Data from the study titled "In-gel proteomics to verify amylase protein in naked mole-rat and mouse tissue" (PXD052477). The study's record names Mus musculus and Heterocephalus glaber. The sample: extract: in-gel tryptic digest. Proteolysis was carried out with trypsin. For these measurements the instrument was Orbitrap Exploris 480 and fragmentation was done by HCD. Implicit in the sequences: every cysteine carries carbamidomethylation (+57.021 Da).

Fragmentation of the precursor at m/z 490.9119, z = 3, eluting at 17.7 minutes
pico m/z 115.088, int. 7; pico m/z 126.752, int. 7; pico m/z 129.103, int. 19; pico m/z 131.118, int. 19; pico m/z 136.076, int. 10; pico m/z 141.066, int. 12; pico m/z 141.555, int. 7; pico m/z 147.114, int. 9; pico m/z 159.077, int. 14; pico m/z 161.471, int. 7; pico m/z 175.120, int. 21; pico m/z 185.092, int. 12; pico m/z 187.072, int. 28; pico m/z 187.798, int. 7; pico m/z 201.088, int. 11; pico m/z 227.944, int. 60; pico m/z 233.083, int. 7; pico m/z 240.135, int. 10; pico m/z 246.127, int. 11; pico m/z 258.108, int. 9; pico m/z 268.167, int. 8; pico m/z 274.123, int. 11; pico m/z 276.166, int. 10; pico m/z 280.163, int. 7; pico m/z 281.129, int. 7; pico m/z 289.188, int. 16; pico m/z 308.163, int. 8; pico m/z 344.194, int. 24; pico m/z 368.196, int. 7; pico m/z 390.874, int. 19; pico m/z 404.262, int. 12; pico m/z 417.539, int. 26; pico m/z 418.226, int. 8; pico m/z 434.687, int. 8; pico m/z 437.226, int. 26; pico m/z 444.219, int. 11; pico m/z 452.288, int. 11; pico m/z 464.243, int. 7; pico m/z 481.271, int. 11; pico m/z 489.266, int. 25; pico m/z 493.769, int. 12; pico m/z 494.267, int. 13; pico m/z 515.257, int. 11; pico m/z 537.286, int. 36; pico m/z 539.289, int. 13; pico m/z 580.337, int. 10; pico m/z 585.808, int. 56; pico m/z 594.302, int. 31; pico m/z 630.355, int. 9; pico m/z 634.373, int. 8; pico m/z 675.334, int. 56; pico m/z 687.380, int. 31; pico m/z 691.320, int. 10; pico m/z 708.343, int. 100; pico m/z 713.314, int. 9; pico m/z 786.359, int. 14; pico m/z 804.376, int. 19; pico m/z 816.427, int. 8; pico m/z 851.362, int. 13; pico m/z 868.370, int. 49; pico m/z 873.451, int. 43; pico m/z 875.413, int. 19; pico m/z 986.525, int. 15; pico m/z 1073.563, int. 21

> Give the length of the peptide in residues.
14 residues long.

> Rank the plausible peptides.
ADNPSLGEGPEKTR (confident)

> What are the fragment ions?
159.077  a2
175.120  y1
187.072  b2
276.166  y2
344.194  y6++
390.874  y11+++
404.262  y3
437.226  y8++
493.769  y9++
494.267  y9++ M+1
537.286  y10++
585.808  y11++
630.355  y5
687.380  y6
816.427  y7
873.451  y8
986.525  y9
1073.563  y10
Probably co-isolated: QKIVQAEGEAEAAK, 3+, precursor 491.26. Ions: y1 147.114, y3 289.188, y5 489.266, y7 675.334, y8 804.376, y9 875.413